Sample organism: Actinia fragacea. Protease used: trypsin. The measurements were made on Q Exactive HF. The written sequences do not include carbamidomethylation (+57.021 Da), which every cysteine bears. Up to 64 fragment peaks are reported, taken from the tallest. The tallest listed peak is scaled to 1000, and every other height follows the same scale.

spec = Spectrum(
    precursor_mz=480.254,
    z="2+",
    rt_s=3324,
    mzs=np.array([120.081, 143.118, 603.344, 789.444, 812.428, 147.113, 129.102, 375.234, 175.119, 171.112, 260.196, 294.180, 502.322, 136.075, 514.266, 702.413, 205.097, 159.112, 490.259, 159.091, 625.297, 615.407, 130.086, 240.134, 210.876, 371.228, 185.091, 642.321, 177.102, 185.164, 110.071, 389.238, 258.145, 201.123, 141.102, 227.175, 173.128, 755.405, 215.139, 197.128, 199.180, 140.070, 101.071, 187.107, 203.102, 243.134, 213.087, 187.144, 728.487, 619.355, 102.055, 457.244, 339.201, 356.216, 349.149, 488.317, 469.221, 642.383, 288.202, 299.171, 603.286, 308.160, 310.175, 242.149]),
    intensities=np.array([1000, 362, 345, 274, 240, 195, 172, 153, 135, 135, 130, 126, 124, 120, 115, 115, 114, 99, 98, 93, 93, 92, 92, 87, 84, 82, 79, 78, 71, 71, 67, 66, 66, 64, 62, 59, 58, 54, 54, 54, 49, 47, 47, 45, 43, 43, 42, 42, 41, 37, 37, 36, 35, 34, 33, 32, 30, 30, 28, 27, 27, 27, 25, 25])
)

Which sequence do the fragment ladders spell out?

Precursor m/z 480.254, charge 2+, neutral mass 958.493 Da.

Starting from water plus a proton (19.018), the y series reads from the C-terminus:
y1 147.113: +128.095 = K
y2 294.180: +147.067 = F
y3 457.244: +163.064 = Y
y4 514.266: +57.022 = G
y5 642.321: +128.055 = Q
y6 755.405: +113.084 = L/I
y7 812.428: +57.023 = G
Subtract the last y ion from the whole peptide (MH+): 147.07 = F

Assigned peptide FGLQGYFK, theoretical mass 958.491 Da. Caveat: nothing in these steps tells L from I.

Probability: 0.99
Assignments:
- imm(F), 120.081
- y(7), 812.428
- y(1), 147.113
- y(1)-H2O, 129.102
- y(2), 294.180
- imm(Y), 136.075
- y(4), 514.266
- b(2), 205.097
- y(5)-NH3, 625.297
- y(1)-NH3, 130.086
- y(5), 642.321
- a(2), 177.102
- y(6), 755.405
- imm(Q), 101.071
- y(3), 457.244
- int QGY, 349.149
- int GLQ, 299.171